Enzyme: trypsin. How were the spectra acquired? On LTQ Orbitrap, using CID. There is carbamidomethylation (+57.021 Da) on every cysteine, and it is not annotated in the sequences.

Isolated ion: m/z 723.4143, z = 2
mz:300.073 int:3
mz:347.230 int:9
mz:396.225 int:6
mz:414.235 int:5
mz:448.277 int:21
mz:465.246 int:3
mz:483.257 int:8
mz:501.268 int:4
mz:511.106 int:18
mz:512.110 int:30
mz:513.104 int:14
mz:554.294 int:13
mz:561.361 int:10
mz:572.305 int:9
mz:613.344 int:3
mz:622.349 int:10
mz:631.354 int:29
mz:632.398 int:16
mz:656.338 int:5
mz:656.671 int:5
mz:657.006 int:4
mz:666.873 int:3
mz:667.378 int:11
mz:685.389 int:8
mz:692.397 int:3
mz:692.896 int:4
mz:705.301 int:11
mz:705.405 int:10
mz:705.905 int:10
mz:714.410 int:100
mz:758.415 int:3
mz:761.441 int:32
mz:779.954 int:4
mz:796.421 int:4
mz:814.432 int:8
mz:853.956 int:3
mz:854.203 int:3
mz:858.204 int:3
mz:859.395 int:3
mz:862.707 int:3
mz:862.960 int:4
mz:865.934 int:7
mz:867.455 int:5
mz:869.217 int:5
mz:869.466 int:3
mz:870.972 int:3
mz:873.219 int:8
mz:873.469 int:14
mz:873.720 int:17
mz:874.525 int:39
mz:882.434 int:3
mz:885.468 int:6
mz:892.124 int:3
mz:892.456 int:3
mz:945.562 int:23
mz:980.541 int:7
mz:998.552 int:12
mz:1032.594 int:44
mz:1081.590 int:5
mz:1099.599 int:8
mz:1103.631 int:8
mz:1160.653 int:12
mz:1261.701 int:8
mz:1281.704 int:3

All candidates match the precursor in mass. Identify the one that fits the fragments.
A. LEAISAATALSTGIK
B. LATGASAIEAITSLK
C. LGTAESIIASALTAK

Choice B, LATGASAIEAITSLK. In terms of matched b and y ions, the counts are 1 for A, 21 for B and 2 for C.

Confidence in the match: almost certain, 99%
Peak labels:
y3+ 347.230
y4+ 448.277
y5+ 561.361
y6+ 632.398
y7+ 761.441
y8+ 874.525
y9+ 945.562
y10+ 1032.594
y11+ 1103.631
y12+ 1160.653
y13+ 1261.701
y13++ 631.354
y14++ 666.873
b5+ 414.235
b6+ 501.268
b7+ 572.305
b8+ 685.389
b9+ 814.432
b10+ 885.468
b11+ 998.552
b12+ 1099.599
y13-H2O++ 622.349
b5-H2O+ 396.225
b6-H2O+ 483.257
b7-H2O+ 554.294
b8-H2O+ 667.378
b9-H2O+ 796.421
b10-H2O+ 867.455
b11-H2O+ 980.541
b12-H2O+ 1081.590
b14-H2O+ 1281.704
precursor-H2O++ 714.410